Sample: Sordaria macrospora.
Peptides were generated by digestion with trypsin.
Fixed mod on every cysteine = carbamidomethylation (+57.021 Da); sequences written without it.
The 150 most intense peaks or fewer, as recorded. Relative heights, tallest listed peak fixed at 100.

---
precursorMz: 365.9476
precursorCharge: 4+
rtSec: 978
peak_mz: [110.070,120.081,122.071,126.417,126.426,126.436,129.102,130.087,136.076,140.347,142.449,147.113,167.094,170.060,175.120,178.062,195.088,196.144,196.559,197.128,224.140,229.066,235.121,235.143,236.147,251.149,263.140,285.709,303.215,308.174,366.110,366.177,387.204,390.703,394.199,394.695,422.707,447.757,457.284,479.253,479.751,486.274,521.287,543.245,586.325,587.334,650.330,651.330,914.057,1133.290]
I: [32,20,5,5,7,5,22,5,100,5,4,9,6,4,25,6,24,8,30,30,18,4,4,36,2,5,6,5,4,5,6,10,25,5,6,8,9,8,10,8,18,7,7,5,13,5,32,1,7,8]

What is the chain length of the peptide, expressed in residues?
12 amino acid residues.

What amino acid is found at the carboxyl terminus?
Arginine, symbol R.

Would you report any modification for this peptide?
Yes, oxidation on M10.

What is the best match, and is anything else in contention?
{"QLYVLGHEAM[+15.9949]KR": "99%"}

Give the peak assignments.
110.07 H immonium | 136.08 Y immonium | 167.09 int GH-28 | 175.12 y1 | 195.09 int GH | 224.14 b2-18 | 235.14 int YV-28 | 236.15 int YV-28 13C | 263.14 int YV | 303.22 y2 | 308.17 int LGH | 387.20 b3-18 | 394.20 y6^2+ | 422.71 y7^2+ | 479.25 y8^2+ | 486.27 b4-18 | 521.29 y4 | 650.33 y5 | 651.33 y5 13C

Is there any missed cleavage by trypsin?
Missed cleavages: 1; C-terminal to K11.